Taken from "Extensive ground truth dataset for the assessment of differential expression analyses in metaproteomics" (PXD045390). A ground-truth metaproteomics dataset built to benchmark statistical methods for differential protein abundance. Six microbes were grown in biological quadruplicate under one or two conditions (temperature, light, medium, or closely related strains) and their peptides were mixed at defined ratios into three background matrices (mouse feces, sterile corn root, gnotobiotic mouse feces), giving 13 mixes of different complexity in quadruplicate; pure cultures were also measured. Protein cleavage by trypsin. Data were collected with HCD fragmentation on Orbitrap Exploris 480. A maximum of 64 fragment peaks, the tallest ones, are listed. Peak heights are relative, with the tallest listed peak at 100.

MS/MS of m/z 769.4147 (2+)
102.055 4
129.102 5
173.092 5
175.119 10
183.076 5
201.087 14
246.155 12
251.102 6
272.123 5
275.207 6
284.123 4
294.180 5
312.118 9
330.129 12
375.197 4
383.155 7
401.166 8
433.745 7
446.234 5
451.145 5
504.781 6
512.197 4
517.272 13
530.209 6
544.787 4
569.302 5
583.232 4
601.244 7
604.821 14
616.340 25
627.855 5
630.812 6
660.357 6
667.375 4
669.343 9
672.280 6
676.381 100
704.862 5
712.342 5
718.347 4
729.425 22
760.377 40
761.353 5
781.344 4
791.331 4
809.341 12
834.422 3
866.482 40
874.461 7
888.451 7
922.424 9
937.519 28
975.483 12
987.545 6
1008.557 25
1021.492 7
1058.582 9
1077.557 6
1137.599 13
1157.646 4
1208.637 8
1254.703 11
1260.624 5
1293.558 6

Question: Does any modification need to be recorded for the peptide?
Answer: None to report.

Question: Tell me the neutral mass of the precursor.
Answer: Subtract 1.00728 from the m/z and multiply the result by 2: 1536.815 Da.

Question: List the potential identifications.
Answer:
- ADPPVAIVDGNVDKK	near certain

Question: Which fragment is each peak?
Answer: 275.207 -> y2; 874.461 -> y8; 987.545 -> y9; 1058.582 -> y10; 1157.646 -> y11; 1254.703 -> y12; 627.855 -> y12^2; 676.381 -> y13^2; 284.123 -> b3; 129.102 -> y1-H2O; 667.375 -> y13-H2O^2; 272.123 -> int VDG; 294.180 -> int PPV
Likely interfering peptide: EAEAEAAHIVAAAER [z=2] - 175.119 -> y1; 201.087 -> b2; 330.129 -> b3; 375.197 -> y3; 401.166 -> b4; 446.234 -> y4; 517.272 -> y5; 530.209 -> b5; 601.244 -> b6; 616.340 -> y6; 672.280 -> b7; 729.425 -> y7; 809.341 -> b8; 866.482 -> y8; 922.424 -> b9; 937.519 -> y9; 1008.557 -> y10; 1021.492 -> b10; 1137.599 -> y11; 1208.637 -> y12